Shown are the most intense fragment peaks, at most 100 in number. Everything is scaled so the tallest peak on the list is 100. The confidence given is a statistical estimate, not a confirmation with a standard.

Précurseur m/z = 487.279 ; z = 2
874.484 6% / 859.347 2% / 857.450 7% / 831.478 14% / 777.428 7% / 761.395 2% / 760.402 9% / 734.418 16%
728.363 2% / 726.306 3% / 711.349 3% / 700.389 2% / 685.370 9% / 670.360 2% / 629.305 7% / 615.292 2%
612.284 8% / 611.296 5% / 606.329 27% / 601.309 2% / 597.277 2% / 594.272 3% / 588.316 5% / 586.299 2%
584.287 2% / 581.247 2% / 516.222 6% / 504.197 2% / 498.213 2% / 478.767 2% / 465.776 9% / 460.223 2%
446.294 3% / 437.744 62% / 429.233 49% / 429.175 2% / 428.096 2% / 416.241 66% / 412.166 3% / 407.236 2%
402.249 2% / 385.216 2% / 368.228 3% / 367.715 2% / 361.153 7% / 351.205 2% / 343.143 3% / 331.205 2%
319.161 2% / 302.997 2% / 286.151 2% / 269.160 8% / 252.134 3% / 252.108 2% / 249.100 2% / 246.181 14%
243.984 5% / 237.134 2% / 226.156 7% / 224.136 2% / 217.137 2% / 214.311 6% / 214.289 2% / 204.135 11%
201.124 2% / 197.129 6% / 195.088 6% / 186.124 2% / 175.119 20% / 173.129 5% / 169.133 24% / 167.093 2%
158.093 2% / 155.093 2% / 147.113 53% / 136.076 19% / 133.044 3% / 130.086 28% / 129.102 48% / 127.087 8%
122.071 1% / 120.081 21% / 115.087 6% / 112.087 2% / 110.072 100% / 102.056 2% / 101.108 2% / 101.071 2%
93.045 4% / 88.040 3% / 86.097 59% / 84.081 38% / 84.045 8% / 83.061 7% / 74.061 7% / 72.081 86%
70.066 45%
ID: VPK(carb)C(cam)SLVK
Posterior probability: 85%
Also possible: none of these 15%
Mods: carbamylation on K3 and carbamidomethylation on C4
Molecular formula: C42H76N12O12S
Intensity explained: 59%
Cleavages seen: 7 of 7
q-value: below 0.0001
Residues whose order the peaks leave open: none
Peaks accounted for: 72.081: imm. V | 437.744: y7^2 | 86.097: imm. L/I | 147.113: y1 | 429.233: y7-NH3^2 | 129.102: y1-H2O | 70.066: imm. P | 84.081: imm. K-NH3 | 130.086: y1-NH3 | 606.329: y5 | 169.133: a2 | 246.181: y2 | 760.402: y6-NH3 | 269.160: internal PK(carb) | 777.428: y6 | 857.450: y7-NH3 | 629.305: internal PK(carb)C(cam)SL | 361.153: internal C(cam)SL | 197.129: b2 | 516.222: internal PK(carb)C(cam)S | 874.484: y7 | 173.129: internal SL-CO | 588.316: y5-H2O | 446.294: y4 | 133.044: imm. C(cam) | 711.349: b6-NH3 | 368.228: b3 | 343.143: internal C(cam)SL-H2O | 478.767: p-NH3^2 | 460.223: internal C(cam)SLV | 597.277: b5-H2O | 615.292: b5 | 201.124: internal SL | 101.108: imm. K | 351.205: b3-NH3

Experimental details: The sample analysed here came from Dreissena polymorpha. The proteins underwent trypsin digestion. Instrument: Q Exactive HF.